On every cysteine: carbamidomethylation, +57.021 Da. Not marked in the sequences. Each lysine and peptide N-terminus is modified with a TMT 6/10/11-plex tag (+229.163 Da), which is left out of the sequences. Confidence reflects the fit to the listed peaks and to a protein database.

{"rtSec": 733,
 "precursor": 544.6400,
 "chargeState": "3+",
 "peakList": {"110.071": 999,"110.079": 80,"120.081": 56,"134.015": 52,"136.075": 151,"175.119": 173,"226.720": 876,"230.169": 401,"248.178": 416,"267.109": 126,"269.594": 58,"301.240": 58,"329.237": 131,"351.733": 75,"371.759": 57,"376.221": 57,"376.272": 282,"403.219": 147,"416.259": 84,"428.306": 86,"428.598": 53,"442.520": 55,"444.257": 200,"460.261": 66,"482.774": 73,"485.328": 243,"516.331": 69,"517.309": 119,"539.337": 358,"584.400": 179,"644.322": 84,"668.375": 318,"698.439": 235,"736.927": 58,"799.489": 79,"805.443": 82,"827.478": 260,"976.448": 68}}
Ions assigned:
ion	m/z
y(1)	376.272
y(2)	539.337
y(3)	668.375
y(4)	805.443
y(4)(2+)	403.219
b(1)	329.237
b(2)	428.306
b(3)	485.328
b(4)	584.400
b(5)	698.439
b(6)	827.478
b(7)(2+)	482.774
a(1)	301.240
a(6)	799.489
internal-EH	267.109
H immonium	110.071
Y immonium	136.075
whole tag	230.169
Possible identities:
* VVGVNEHEYK, probability 0.99
Formula: C68[13C]8H120N16[15N]2O21 | Theoretical neutral mass: 1630.9085 Da | Backbone bonds with an ion: 9 of 9 | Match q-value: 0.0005 | Residues the ladder does not order: none

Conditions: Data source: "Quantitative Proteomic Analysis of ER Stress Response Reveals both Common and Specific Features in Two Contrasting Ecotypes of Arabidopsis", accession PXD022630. Organism: Arabidopsis thaliana. The sample was digested using trypsin. Setup: Q Exactive, HCD.